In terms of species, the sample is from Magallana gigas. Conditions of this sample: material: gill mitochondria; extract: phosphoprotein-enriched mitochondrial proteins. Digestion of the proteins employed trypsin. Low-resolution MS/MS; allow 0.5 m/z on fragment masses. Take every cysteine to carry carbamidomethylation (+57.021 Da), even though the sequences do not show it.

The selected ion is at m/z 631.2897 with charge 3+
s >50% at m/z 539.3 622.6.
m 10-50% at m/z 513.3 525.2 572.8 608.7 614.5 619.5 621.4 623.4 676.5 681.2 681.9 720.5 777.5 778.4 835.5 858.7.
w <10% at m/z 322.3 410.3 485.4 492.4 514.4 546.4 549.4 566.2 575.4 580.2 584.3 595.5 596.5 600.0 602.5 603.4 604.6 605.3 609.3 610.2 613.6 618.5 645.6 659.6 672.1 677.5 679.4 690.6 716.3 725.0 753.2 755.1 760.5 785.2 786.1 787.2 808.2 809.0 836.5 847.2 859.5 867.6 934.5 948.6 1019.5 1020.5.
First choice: SAFESTMETMTYPQIR, fairly confident, 90%
Mods: none; Chemical formula: C81H126N20O28S2; Calculated monoisotopic mass: 1890.8492 Da; Mass error: -1.0 ppm; Bond coverage: 4 of 15; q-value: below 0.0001; Neutral mass: 1890.847 Da; Order taken from the database: S1-A2, F3-M10, P13-R16
Fragment annotation: y4 = 513.3 | y4 13C = 514.4 | b6-18 = 605.3 | b11^2 = 608.7 | y5 = 676.5 | y5 13C = 677.5 | y12-18^2 = 720.5 | y6 = 777.5 | y14^2 = 867.6